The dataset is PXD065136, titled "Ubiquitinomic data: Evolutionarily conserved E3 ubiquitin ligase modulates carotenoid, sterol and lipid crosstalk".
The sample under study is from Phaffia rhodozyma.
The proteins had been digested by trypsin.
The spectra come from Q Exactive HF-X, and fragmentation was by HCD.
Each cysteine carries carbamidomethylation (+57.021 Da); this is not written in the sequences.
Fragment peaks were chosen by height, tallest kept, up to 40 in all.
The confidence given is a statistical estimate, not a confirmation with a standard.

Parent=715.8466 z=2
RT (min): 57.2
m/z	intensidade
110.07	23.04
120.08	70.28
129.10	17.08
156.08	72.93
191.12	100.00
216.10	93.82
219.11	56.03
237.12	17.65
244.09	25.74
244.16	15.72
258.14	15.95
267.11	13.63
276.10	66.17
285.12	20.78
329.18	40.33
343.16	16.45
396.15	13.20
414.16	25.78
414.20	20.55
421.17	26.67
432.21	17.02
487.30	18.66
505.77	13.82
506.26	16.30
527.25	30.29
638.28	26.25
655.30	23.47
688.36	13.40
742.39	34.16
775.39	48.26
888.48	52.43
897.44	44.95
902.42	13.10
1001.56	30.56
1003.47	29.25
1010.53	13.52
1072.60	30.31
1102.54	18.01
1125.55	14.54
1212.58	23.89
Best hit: AFSDIK(gg)QLEEH (prob. 99%)
Formula: C62H95N17O22
Calculated mass: 1429.6838 Da
Precursor error: -3.6 ppm
Share of listed intensity explained: 50%
Bond coverage: 9 of 10
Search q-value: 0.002
Protein: Elongation factor 1 beta delta chain (A0A0F7SY57)
Location: 2-12
Taxon: Phaffia rhodozyma
Measured neutral mass: 1429.679 Da
Peptide ends: one end was not made by the enzyme
Order taken from the database: A1-F2
Annotation:
y1: 156.08
y2: 285.12
y3: 414.16
y4: 527.25
y5: 655.30
y6: 897.44
y7: 1010.53
y7++: 505.77
y8: 1125.55
y9: 1212.58
b2: 219.11
b4: 421.17
y2-H2O: 267.11
y3-H2O: 396.15
y5-NH3: 638.28
a2: 191.12
H immonium: 110.07
F immonium: 120.08
y7++ 13C: 506.26